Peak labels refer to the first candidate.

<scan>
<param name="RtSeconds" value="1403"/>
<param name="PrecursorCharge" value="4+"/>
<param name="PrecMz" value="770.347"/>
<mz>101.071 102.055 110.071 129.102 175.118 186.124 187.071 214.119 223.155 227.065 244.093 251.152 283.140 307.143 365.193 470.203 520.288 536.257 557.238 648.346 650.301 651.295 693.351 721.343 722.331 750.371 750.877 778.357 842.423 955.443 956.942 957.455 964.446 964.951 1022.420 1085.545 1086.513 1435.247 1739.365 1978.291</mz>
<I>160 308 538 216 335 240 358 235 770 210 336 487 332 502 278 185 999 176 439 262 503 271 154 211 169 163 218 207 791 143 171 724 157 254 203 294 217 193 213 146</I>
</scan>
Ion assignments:
520.288 y4
842.423 y7
223.155 a2
957.455 y8
110.071 immonium H
650.301 b6
251.152 b2
187.071 GE internal
244.093 DQ internal
175.118 y1
102.055 immonium E
1085.545 y9
365.193 b3
648.346 y5
964.951 y17++ M+1
721.343 b7
778.357 b8
1022.420 b10
536.257 b5
101.071 immonium Q
964.446 y17++
955.443 y17-H2O++
Match: HINNGNAGEDQGENENGNKKN[Deamidated]GHQPFTR picked at isotope +1 (high, 90%)
Modifications: deamidation on N21; Calculated mass: 3076.3732 Da; Backbone bonds with an ion: 14 of 27; Precursor neutral mass: 3077.359 Da (M+1 peak)

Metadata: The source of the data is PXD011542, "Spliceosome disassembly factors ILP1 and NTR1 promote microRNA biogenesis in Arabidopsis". The sample under study is from Arabidopsis thaliana. Recorded for this sample: material: flowers; genotype: ILP1-GFP transgenic; treatment: pull-down with ILP1-GFP bait; extract: GFP-Trap immunoprecipitate. Enzyme: trypsin. Instrument: LTQ Orbitrap Elite, HCD.